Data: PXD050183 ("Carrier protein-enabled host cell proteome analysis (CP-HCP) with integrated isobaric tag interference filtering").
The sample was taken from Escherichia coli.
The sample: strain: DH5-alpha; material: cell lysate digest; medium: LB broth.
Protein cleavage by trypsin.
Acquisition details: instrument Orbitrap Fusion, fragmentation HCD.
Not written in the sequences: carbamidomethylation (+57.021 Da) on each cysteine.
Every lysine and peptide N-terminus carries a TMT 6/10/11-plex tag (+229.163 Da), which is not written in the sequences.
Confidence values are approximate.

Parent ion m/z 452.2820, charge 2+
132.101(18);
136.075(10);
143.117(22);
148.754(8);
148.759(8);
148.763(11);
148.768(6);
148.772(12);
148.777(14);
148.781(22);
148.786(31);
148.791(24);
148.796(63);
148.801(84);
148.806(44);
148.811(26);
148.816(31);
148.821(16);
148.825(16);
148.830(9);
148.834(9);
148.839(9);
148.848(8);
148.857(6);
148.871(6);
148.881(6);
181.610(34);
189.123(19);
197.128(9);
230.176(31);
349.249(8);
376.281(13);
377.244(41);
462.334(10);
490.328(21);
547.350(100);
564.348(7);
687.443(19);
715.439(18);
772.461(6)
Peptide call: FIGPAGL
Match confidence: probable
Lower-ranked matches: none
Molecular formula: C41[13C]4H71N8[15N]O10
Calculated mass: 902.5428 Da
Protein match: Succinate dehydrogenase iron-sulfur subunit (sdhB, P07014)
Protein positions: 169-175
Organism: Escherichia coli
Measured neutral mass: 902.549 Da
Order taken from the database: P4-A5
Annotated peaks: y1 (132.101); y2 (189.123); a1 (349.249); b1 (377.244); a2 (462.334); b2 (490.328); b3 (547.350); a5 (687.443); b5 (715.439); b6 (772.461)